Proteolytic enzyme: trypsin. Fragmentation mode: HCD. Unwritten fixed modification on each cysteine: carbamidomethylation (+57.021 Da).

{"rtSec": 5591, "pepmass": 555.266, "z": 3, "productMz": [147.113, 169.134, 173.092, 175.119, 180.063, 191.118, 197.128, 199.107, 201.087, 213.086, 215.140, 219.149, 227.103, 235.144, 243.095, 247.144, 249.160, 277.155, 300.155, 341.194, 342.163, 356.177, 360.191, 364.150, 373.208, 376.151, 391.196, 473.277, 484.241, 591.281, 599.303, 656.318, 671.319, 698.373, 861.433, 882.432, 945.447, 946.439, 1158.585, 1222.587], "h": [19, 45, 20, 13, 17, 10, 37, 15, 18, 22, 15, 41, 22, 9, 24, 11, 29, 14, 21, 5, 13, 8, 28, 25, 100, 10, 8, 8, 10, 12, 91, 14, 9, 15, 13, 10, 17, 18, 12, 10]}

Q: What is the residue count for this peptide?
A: It contains 14 residues.

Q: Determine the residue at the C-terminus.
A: K, that is, lysine.

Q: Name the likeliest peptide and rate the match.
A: AEYINPDYVPEPEK - confident, 99%

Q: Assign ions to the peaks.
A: 147.11 y1; 169.13 int(VP-CO); 173.09 a2; 197.13 int(VP); 199.11 int(PE-CO); 201.09 b2; 213.09 int(PD); 227.10 int(PE); 249.16 int(YI-CO); 277.16 int(YI); 300.16 y5^2; 356.18 y3-NH3; 360.19 int(YVP); 364.15 b3; 373.21 y3; 376.15 int(PDY); 391.20 int(YIN); 484.24 y4-H2O; 591.28 b5; 599.30 y5; 698.37 y6; 861.43 y7

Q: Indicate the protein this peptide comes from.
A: Citrate synthase (B9G79_06715, A0A1Z3N722, Bdellovibrio bacteriovorus), residues 2 to 15; the same sequence is also encoded elsewhere (other genes: 1).